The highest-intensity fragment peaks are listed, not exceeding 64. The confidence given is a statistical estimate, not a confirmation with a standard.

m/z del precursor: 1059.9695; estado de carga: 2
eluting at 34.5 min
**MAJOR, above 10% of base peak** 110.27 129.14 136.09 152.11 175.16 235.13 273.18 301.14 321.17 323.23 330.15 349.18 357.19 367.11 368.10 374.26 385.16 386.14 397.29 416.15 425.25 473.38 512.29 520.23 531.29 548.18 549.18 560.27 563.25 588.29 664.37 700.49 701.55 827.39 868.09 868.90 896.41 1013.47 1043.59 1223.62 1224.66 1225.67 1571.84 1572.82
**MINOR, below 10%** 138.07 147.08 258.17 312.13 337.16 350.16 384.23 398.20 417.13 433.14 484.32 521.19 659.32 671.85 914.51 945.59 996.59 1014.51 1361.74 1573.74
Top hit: C[Carbamidomethyl]SHYPNHPLWYTLC[Carbamidomethyl]DR [99%]
Modifications: carbamidomethylation on C1 and carbamidomethylation on C14; Molecular formula: C94H131N27O26S2; Monoisotopic mass: 2117.9200 Da; Error: +2.1 ppm; Protein: Beta-galactosidase (lacZ, Q8X685); Protein positions: 390-405; Neutral mass: 2117.924 Da; Order not shown by the fragments: C1-H3, P5-H7, P8-L9, L13-D15
Interpreted peaks:
175.16  y1
563.25  y4
664.37  y5
827.39  y6
1013.47  y7
1223.62  y9
1571.84  y12
868.09  y13^2
385.16  b3
548.18  b4
896.41  b7
273.18  y2-NH3
433.14  y3-NH3
367.11  b3-H2O
357.19  a3
520.23  a4
110.27  imm(H)
136.09  imm(Y)
368.10  b3-H2O+i
386.14  b3+i
549.18  b4+i
1014.51  y7+i
1224.66  y9+i
1572.82  y12+i

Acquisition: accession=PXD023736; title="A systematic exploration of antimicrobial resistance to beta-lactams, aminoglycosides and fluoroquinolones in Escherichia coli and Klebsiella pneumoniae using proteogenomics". Sample from Escherichia coli. Recorded for this sample: material: cell pellet; medium: Mueller-Hinton II broth; time: overnight culture. Digestion protease: trypsin. Run on Orbitrap Fusion Lumos, fragmented with HCD. Low-resolution MS/MS; allow 0.5 m/z on fragment masses.